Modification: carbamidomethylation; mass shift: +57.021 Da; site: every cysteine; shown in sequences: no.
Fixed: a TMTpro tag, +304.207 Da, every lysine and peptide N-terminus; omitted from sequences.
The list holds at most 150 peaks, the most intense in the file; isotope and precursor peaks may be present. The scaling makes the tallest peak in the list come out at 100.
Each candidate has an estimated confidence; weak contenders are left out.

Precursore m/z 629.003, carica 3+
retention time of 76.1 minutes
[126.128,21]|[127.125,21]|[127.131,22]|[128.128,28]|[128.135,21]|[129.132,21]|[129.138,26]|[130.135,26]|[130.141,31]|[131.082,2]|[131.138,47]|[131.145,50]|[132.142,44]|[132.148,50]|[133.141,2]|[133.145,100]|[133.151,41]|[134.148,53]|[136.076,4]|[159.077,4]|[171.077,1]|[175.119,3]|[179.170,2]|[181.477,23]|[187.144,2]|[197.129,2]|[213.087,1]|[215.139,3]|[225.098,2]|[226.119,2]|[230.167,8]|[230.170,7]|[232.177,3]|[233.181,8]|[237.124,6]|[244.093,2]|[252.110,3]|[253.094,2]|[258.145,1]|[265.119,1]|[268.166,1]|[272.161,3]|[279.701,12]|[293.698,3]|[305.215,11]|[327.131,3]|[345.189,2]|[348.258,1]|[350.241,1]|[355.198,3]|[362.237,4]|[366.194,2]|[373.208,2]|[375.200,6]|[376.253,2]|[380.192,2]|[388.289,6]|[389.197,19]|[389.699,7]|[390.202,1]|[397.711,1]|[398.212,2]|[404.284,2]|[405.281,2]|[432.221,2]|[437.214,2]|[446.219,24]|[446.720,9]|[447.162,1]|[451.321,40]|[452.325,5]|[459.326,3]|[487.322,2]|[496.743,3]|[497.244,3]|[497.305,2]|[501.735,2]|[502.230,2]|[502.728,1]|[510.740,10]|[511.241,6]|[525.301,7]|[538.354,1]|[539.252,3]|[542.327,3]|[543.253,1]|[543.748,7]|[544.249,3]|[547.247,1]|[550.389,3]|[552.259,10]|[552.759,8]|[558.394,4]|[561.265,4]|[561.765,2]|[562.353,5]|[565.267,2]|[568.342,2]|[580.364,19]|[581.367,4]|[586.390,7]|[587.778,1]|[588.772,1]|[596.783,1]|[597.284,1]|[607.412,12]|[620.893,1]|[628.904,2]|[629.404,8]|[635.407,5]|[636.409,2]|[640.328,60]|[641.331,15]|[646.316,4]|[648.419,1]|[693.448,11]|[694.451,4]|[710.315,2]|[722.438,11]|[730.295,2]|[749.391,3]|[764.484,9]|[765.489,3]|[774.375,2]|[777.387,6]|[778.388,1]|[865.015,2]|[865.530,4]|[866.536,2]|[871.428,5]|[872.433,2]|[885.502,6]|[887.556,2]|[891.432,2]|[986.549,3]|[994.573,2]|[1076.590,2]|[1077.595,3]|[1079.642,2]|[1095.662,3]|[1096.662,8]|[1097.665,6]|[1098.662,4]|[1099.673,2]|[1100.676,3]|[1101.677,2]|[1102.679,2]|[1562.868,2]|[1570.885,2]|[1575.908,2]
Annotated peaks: y1 = 451.321, y2 = 580.364, y3 = 693.448, y4 = 764.484, y5 = 865.530, y6 = 994.573, b1 = 362.237, b2 = 525.301, b3 = 640.328, b4 = 777.387, b4(2+) = 389.197, b5 = 891.432, b5(2+) = 446.219, b6(2+) = 510.740, b7(2+) = 561.265, b8(2+) = 596.783, y2-18 = 562.353, b4-18(2+) = 380.192, b5-18(2+) = 437.214, b6-18(2+) = 501.735, b6-17(2+) = 502.230, b7-18(2+) = 552.259, b8-18(2+) = 587.778, a2 = 497.305, a4 = 749.391, int(N(deam)H-28) = 225.098, int(NE) = 244.093, int(HN) = 252.110, int(N(deam)H) = 253.094, immonium Y = 136.076, cleaved tag = 305.215, reporter ion = 126.128, reporter ion = 127.125, reporter ion = 127.131, reporter ion = 128.128, reporter ion = 128.135, reporter ion = 129.132, reporter ion = 129.138, reporter ion = 130.135, reporter ion = 130.141, reporter ion = 131.138, reporter ion = 131.145, reporter ion = 132.142, reporter ion = 132.148, reporter ion = 133.141, reporter ion = 133.145, reporter ion = 133.151, reporter ion = 134.148, b4(2+) 13C = 389.699, b4(2+) 13C2 = 390.202, b5(2+) 13C = 446.720, y1 13C = 452.325, b6-17(2+) 13C = 502.728, b6(2+) 13C = 511.241, b7-18(2+) 13C = 552.759, b7(2+) 13C = 561.765, y2 13C = 581.367, b8(2+) 13C = 597.284, b3 13C = 641.331, y3 13C = 694.451, y4 13C = 765.489, b4 13C = 778.388, y5 13C = 866.536
Putative peptide: GYN(deam)HNETALEK (prob. 99%)
Modified residues: deamidation on N3; Molecular formula: C70[13C]14H131N17[15N]4O27; Calculated mass: 1883.9874 Da; Intensity explained: 76%; Bond coverage: 10 of 10; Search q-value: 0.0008; Observed mass: 1883.987 Da; Order not fixed by the main ion series: none

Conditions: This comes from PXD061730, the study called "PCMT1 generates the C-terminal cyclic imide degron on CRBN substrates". The study's record names Homo sapiens and Mus musculus. Experimental condition: run type: fraction series; material: hippocampus; tmt channels: wild type and Crbn knockout mice (4 each); fraction: 14. Protein cleavage by trypsin. Spectra were acquired by HCD fragmentation; the instrument was Orbitrap Eclipse.